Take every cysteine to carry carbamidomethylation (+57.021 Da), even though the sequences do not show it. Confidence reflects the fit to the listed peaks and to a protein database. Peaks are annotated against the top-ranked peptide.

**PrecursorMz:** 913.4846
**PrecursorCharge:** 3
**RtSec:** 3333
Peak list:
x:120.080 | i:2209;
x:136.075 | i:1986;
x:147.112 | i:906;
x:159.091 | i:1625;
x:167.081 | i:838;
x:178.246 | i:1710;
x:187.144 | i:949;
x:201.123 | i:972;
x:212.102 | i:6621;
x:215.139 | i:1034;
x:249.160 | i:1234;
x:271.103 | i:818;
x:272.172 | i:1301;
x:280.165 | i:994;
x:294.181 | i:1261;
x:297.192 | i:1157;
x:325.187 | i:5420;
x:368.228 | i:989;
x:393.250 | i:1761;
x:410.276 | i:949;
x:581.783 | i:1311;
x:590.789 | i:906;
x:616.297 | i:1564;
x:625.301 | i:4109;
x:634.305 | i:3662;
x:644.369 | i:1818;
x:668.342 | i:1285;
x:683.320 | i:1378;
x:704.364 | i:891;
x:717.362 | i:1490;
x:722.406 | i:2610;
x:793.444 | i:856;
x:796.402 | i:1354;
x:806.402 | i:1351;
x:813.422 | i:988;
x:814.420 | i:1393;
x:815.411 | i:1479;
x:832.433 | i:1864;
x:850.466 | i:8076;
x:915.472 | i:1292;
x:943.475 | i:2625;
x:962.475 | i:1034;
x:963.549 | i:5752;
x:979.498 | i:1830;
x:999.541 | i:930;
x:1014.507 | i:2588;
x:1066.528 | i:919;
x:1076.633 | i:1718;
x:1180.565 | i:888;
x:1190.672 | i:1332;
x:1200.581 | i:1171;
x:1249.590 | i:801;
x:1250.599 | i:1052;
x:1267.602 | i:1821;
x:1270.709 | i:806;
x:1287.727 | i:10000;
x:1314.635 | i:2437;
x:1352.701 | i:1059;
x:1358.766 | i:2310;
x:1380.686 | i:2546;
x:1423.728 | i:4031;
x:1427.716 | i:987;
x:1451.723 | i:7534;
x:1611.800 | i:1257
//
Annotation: 147.112 y1 +K; 294.181 y2 +F; 393.250 y3 +V; 722.406 y6 +SLE; 793.444 y7 +A; 850.466 y8 +G; 963.549 y9 +I; 1076.633 y10 +I; 120.080 imm(F); 136.075 imm(Y)
Candidates:
* QNSRPYLFSNSLAPSIIGASLEVFK (prob. 90%)
Modified residues: none
Chemical formula: C125H196N32O37
Error: -4.4 ppm
Bond coverage: 8 of 24
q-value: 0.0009
Protein match: 2-amino-3-ketobutyrate coenzyme A ligase (kbl, A0A2D3ND34)
Species: Prevotella intermedia
Precursor neutral mass: 2737.432 Da

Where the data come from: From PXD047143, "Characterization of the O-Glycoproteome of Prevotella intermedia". Taxon: Prevotella intermedia ATCC 25611 = DSM 20706. Prevotella intermedia was fractionated into membrane, soluble, detergent-extracted inner membrane and outer membrane vesicle samples to characterise its O-glycoproteome. Some membrane and vesicle samples were partially deglycosylated with trifluoromethanesulfonic acid. Proteins were separated by SDS-PAGE into 12 gel segments, digested and analysed by LC-MS/MS. Experimental condition: strain: ATCC 25611. Cleaved with trypsin. The measurements were made on Orbitrap Fusion Lumos.